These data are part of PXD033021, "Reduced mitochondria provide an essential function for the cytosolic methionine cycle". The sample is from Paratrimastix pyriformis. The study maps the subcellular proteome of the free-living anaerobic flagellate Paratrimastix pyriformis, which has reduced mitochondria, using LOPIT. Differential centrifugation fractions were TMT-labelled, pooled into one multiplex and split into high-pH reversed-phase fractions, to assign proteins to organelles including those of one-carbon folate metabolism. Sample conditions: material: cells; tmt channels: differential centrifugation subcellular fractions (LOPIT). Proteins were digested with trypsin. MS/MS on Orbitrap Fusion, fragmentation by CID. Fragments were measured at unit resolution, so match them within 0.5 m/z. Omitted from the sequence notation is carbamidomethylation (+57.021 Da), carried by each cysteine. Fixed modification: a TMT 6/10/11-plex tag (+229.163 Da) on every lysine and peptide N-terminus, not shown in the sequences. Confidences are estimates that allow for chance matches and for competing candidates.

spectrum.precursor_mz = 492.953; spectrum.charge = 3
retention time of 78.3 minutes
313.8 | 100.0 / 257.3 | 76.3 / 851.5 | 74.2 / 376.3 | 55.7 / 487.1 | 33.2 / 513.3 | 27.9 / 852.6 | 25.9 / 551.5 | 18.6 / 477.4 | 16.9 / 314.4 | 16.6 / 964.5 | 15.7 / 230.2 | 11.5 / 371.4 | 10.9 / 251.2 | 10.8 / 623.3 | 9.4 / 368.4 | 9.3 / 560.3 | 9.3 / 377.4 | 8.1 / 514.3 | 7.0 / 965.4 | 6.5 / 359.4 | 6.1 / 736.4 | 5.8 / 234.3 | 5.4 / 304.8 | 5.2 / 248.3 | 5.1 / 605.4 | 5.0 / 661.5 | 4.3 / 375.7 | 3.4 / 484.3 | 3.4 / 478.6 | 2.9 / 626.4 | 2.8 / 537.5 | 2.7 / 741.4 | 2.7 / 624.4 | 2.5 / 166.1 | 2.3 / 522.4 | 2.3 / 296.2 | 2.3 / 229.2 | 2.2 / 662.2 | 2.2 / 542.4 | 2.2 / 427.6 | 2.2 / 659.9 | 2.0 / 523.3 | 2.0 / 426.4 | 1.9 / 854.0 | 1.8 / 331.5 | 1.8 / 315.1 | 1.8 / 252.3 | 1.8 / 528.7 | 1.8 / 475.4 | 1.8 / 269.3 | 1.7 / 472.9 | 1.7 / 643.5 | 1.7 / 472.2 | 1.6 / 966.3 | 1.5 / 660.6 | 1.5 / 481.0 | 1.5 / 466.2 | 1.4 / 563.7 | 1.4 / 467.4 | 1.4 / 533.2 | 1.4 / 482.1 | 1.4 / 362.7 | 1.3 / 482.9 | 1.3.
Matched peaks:
- y2 2+, 257.3
- y3 2+, 313.8
- y4 2+, 371.4
- y1, 376.3
- y1 iso1, 377.4
- p-H2O 3+, 487.1
- y2, 513.3
- y2 iso1, 514.3
- b2, 522.4
- b7-H2O 2+, 542.4
- b7 2+, 551.5
- b3-H2O, 605.4
- b3, 623.3
- b3 iso1, 624.4
- y3, 626.4
- b4, 736.4
- y4, 741.4
- b5, 851.5
- b5 iso1, 852.6
- b6, 964.5
- b6 iso1, 965.4
Call: EYTIDIHK - 99%
Molecular formula: C62[13C]8H111N13[15N]2O19 | Calculated mass: 1475.8390 Da | Bonds covered: 6 of 7 | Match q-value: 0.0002 | Protein: DNA repair protein RAD50 (PAPYR_561, A0ABQ8UTX3) | Residues: 58-65 | Organism: Paratrimastix pyriformis | Observed mass: 1475.837 Da | Residues the ladder does not order: E1-Y2